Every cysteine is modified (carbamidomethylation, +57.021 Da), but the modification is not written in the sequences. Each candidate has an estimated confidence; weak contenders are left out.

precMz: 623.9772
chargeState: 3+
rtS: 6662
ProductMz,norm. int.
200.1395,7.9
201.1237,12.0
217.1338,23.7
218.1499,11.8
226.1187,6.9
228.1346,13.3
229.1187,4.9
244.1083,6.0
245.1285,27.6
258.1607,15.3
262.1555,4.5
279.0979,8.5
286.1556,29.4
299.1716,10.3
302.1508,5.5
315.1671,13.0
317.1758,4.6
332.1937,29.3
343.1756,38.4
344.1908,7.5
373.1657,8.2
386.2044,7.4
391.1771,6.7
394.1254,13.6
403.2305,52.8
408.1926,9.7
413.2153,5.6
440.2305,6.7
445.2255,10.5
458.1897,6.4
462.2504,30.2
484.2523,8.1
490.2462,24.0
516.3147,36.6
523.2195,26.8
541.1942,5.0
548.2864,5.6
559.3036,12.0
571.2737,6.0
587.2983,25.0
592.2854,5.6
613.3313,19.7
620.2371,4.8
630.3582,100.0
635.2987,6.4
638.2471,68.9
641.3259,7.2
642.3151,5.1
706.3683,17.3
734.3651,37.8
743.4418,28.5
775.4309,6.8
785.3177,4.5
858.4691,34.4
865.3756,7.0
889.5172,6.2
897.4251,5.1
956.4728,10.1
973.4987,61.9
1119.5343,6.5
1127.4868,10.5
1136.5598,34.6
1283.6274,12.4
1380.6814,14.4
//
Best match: VWGFPFYDDINLANAK
Confidence: near certain, 99%
Modified residues: none | Molecular formula: C90H124N20O24 | Precursor error: +0.0 ppm | Bonds covered: 13 of 15 | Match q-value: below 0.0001 | Measured neutral mass: 1868.910 Da
Labelled peaks: y2-H2O (200.1395), y2-NH3 (201.1237), int(FP-CO) (217.1338), y2 (218.1499), int(IN) (228.1346), int(DI) (229.1187), int(WG) (244.1083), int(FP) (245.1285), a2 (258.1607), int(YD) (279.0979), b2 (286.1556), int(NLA) (299.1716), int(GFP) (302.1508), y3-NH3 (315.1671), y3 (332.1937), b3 (343.1756), y4-NH3 (386.2044), int(WGF) (391.1771), int(YDD) (394.1254), y4 (403.2305), int(PFY) (408.1926), int(NLAN) (413.2153), int(DDIN) (458.1897), a4 (462.2504), b4 (490.2462), y5 (516.3147), int(PFYD) (523.2195), int(FYDD) (541.1942), a5 (559.3036), b5 (587.2983), y6-NH3 (613.3313), y6 (630.3582), int(PFYDD) (638.2471), y11++ (642.3151), a6 (706.3683), b6 (734.3651), y7 (743.4418), y8 (858.4691), b7 (897.4251), y9-NH3 (956.4728), y9 (973.4987), y10-NH3 (1119.5343), b9 (1127.4868), y10 (1136.5598), y11 (1283.6274), y12 (1380.6814)

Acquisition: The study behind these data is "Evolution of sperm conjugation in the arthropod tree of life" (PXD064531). Experimental condition: organism: Cuerna striata; material: spermatostyles (pooled from several males); extract: SDS-PAGE gel slice, in-gel tryptic digest; fraction: gel slice 2. Cleavage enzyme: trypsin. The instrument in this experiment was Orbitrap Fusion Lumos.